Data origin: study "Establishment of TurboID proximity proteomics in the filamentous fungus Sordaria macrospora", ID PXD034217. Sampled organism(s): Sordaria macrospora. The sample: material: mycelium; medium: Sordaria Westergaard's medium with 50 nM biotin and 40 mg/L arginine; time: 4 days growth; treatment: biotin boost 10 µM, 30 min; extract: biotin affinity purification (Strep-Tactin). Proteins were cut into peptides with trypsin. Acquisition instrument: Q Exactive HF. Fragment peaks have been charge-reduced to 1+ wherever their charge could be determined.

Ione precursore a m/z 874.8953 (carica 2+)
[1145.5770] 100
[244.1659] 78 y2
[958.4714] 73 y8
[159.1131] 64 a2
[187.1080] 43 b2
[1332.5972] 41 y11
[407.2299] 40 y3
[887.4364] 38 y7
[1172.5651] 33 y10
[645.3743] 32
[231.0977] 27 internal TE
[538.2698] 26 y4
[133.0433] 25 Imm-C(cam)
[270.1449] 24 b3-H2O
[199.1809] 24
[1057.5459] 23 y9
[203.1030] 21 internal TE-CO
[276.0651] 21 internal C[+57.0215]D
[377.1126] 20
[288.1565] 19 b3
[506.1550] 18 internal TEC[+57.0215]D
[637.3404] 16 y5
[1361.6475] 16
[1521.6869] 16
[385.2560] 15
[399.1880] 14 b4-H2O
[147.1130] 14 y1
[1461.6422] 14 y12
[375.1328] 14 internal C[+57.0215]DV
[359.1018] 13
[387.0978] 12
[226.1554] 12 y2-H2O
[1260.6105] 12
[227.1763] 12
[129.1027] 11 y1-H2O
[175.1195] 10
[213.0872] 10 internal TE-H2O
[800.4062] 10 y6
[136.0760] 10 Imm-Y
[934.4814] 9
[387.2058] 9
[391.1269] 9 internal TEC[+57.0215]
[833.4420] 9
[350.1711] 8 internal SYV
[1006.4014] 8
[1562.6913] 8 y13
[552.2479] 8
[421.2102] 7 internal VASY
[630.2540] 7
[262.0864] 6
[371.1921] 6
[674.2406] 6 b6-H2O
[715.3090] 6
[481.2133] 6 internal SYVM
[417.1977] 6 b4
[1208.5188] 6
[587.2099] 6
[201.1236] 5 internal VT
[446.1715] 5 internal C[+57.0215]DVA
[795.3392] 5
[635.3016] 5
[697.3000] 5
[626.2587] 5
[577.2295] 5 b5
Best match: SVTEC[+57.0215]DVASYVMYPK - 99%
Modified residues: carbamidomethylation on C5; Formula: C76H117N17O26S2; Bonds covered: 13 of 14; From protein: Pyruvate carboxylase (SMACR_05967, A0A8S8ZUM7); Position in protein: 970-984; Organism: Sordaria macrospora; Peptide ends: one end was not made by the enzyme